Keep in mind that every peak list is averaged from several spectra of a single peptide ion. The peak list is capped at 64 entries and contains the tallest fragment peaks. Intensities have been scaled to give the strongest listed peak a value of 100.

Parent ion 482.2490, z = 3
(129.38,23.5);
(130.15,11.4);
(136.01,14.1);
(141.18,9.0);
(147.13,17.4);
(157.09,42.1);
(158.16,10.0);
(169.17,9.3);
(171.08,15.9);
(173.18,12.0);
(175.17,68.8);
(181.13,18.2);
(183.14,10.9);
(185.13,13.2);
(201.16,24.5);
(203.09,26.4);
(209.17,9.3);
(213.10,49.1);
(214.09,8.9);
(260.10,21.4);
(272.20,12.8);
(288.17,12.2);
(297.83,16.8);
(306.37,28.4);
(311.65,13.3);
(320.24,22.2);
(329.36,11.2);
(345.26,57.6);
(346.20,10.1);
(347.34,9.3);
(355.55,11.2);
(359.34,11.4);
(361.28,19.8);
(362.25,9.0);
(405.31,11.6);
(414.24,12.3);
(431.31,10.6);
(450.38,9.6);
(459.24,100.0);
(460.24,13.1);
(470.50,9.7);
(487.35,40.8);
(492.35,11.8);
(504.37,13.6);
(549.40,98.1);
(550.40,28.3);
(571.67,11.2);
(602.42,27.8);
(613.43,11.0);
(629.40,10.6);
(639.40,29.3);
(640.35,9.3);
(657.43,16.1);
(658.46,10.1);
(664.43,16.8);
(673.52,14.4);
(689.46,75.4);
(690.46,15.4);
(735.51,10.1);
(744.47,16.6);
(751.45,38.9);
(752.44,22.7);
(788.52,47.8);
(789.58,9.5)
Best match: RGMNPTVSDQAIR
Chance of being right: 99%
Molecular formula: C58H101N21O20S
Calculated mass: 1443.7252 Da
Matched intensity: 42%
Order not fixed by the main ion series: R1-M3, P5-T6, A11-I12
Assigned peaks:
(129.38,23.5) unknown;
(130.15,11.4) unknown;
(136.01,14.1) unknown;
(141.18,9.0) unknown;
(147.13,17.4) unknown;
(157.09,42.1) y1-H2O;
(158.16,10.0) unknown;
(169.17,9.3) unknown;
(171.08,15.9) unknown;
(173.18,12.0) b3++;
(175.17,68.8) y1;
(181.13,18.2) unknown;
(183.14,10.9) unknown;
(185.13,13.2) unknown;
(201.16,24.5) unknown;
(203.09,26.4) unknown;
(209.17,9.3) unknown;
(213.10,49.1) unknown;
(214.09,8.9) unknown;
(260.10,21.4) unknown;
(272.20,12.8) unknown;
(288.17,12.2) unknown;
(297.83,16.8) unknown;
(306.37,28.4) unknown;
(311.65,13.3) unknown;
(320.24,22.2) unknown;
(329.36,11.2) b6++;
(345.26,57.6) b3 or y6++;
(346.20,10.1) unknown;
(347.34,9.3) unknown;
(355.55,11.2) unknown;
(359.34,11.4) y3;
(361.28,19.8) unknown;
(362.25,9.0) unknown;
(405.31,11.6) unknown;
(414.24,12.3) unknown;
(431.31,10.6) a4;
(450.38,9.6) unknown;
(459.24,100.0) b4;
(460.24,13.1) b4 isotope;
(470.50,9.7) unknown;
(487.35,40.8) y4;
(492.35,11.8) unknown;
(504.37,13.6) unknown;
(549.40,98.1) unknown;
(550.40,28.3) unknown;
(571.67,11.2) unknown;
(602.42,27.8) y5;
(613.43,11.0) unknown;
(629.40,10.6) unknown;
(639.40,29.3) b6-H2O;
(640.35,9.3) b6-H2O isotope;
(657.43,16.1) b6;
(658.46,10.1) unknown;
(664.43,16.8) unknown;
(673.52,14.4) unknown;
(689.46,75.4) y6;
(690.46,15.4) y6 isotope;
(735.51,10.1) unknown;
(744.47,16.6) unknown;
(751.45,38.9) unknown;
(752.44,22.7) unknown;
(788.52,47.8) y7;
(789.58,9.5) y7 isotope

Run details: Species of origin: Zea mays. The spectra were recorded with HCD fragmentation. MS2 resolution: low (0.5 m/z tolerance).